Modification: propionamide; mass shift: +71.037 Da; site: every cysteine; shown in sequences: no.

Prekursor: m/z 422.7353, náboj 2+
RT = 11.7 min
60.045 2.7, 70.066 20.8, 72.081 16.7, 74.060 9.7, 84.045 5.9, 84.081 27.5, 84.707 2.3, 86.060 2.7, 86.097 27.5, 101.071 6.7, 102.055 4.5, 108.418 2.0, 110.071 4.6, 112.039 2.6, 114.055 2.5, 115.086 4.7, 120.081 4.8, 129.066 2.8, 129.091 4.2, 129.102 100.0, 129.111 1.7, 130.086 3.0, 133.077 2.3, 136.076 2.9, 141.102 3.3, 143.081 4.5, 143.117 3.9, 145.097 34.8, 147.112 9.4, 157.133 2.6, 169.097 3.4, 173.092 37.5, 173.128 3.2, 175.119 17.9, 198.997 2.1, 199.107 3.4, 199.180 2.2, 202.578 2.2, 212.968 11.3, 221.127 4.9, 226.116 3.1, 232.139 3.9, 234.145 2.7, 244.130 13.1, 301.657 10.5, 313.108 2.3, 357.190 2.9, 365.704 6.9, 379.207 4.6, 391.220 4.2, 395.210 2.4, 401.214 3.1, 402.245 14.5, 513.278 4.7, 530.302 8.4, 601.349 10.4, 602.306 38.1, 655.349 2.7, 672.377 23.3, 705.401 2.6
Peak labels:
175.119 → y1 +R
232.139 → y2 +G
402.245 → y4 +GI
530.302 → y5 +Q
672.377 → y7 +AA
173.092 → b2 +TA
244.130 → b3 +A
513.278 → y5-NH3
655.349 → y7-NH3
226.116 → b3-H2O
74.060 → a1
145.097 → a2
84.045 → immonium Q-NH3
86.097 → immonium L/I
101.071 → immonium Q
Peptide: TAAAQGIGR
Match confidence: 0.99
Other possibilities: -
PTMs: none | Formula: C34H61N13O12 | Precursor error: -0.3 ppm | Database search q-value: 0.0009 | Protein's organism: Bos taurus | Order not shown by the fragments: T1-A2, G6-I7

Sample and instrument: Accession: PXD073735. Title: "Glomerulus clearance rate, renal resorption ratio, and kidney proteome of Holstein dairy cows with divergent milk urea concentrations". Source species: Bos taurus. Sample conditions: strain: German Holstein; material: kidney cortex and medulla; medium: total mixed ration, 15% crude protein. enzyme=trypsin. Instrument of acquisition: Q Exactive HF.